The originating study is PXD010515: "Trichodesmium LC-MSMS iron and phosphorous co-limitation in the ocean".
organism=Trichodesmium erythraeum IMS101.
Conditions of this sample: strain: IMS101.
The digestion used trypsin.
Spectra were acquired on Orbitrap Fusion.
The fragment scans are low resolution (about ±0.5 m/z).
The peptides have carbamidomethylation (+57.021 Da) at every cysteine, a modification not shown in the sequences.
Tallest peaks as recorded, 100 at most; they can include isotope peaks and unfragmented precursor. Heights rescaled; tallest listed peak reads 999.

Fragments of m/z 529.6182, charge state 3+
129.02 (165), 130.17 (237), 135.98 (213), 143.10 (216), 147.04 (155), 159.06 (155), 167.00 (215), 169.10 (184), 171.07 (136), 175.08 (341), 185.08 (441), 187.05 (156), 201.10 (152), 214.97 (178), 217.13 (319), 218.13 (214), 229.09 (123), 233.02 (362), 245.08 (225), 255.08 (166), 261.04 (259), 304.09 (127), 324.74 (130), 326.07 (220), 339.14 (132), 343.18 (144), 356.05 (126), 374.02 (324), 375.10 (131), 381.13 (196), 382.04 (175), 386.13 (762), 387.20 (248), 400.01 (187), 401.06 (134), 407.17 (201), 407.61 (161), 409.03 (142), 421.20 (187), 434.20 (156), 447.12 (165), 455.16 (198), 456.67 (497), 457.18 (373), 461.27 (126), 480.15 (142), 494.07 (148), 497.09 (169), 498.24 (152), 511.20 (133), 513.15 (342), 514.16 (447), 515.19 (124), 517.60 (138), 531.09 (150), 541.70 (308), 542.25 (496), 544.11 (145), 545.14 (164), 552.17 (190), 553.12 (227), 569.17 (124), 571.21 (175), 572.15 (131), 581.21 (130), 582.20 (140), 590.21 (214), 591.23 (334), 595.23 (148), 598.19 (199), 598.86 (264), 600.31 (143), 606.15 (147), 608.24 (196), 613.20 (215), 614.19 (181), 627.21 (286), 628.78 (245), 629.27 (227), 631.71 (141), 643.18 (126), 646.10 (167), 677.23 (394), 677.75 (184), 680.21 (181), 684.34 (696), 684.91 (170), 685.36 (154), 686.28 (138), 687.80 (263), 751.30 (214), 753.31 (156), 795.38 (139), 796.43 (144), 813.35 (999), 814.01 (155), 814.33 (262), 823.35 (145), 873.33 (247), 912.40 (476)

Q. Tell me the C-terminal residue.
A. Arginine [R].

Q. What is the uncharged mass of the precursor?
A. Take the m/z, subtract 1.00728, multiply what remains by 3, and you get 1585.833 Da.

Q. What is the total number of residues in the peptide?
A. It has 15 residues.

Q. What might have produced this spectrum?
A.
#1 EMMLGIVEGLKPGGR (prob. 0.99)

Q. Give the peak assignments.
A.
m/z 175.08: y1
m/z 233.02: a2
m/z 261.04: b2
m/z 374.02: b3-H2O
m/z 386.13: y4
m/z 387.20: y4 M+1
m/z 407.17: y8++
m/z 456.67: y9++
m/z 513.15: y10++
m/z 514.16: y5
m/z 515.19: y5 M+1
m/z 542.25: y11++
m/z 544.11: b5-H2O
m/z 627.21: y6
m/z 684.34: y7
m/z 813.35: y8
m/z 912.40: y9

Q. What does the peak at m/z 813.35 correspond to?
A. The identity of the m/z 813.35 peak is y8: the last 8 residues (EGLKPGGR), charge 1+.

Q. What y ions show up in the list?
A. y1, y4, y5, y6, y7, y8, y9, y10 and y11.